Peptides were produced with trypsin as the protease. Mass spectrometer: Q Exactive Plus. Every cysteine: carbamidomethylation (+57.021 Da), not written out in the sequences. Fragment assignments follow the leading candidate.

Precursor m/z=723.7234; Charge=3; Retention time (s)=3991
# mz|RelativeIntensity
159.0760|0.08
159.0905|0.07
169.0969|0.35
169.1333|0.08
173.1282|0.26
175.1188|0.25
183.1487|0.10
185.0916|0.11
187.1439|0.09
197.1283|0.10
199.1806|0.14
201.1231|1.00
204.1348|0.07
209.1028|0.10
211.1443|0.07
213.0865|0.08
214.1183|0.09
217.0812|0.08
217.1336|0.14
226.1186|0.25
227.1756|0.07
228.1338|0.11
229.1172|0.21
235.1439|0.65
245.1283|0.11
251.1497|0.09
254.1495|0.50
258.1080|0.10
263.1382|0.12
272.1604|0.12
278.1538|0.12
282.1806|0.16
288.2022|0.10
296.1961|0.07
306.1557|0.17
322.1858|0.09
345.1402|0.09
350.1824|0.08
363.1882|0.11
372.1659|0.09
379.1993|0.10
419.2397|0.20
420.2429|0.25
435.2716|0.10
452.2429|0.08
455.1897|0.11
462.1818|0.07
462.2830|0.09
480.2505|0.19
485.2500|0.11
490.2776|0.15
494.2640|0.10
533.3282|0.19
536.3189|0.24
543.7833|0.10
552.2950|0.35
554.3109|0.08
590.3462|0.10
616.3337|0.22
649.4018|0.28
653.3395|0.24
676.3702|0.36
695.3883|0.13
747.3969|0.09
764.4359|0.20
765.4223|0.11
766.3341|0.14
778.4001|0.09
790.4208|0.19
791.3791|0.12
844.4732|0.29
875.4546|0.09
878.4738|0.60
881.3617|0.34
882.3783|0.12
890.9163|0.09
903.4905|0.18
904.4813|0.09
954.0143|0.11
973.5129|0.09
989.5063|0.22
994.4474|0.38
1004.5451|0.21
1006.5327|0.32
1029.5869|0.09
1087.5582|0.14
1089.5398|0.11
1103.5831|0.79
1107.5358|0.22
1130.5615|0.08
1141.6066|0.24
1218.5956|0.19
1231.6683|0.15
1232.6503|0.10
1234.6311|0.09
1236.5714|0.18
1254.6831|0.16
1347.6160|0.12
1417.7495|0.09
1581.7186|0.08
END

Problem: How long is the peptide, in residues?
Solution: It contains 19 residues.

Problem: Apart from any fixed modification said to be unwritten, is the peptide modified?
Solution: No modifications to list.

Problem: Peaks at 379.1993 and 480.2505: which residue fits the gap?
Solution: Peak-to-peak difference 101.0512; matches threonine (T), residue mass 101.0477.

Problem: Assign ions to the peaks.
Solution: 235.1439 (a2) | 245.1283 (b2-H2O) | 263.1382 (b2) | 278.1538 (y2) | 379.1993 (y3) | 480.2505 (y4) | 494.2640 (y9-NH3^2) | 676.3702 (y6) | 747.3969 (b13^2) | 790.4208 (y7) | 903.4905 (y8) | 954.0143 (y17^2) | 1004.5451 (y9) | 1141.6066 (y10) | 1254.6831 (y11) | 1417.7495 (y12)

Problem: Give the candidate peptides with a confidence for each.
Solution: YVPAIAHYIHTLNPVTTMK, 0.99
Probable co-eluting peptide: GTLLSLSEQELLDCDKTDK, 3+, precursor 722.36. Ions: 159.0760 (b2) | 272.1604 (b3) | 363.1882 (y3) | 881.3617 (y7) | 994.4474 (y8) | 1107.5358 (y9) | 1236.5714 (y10)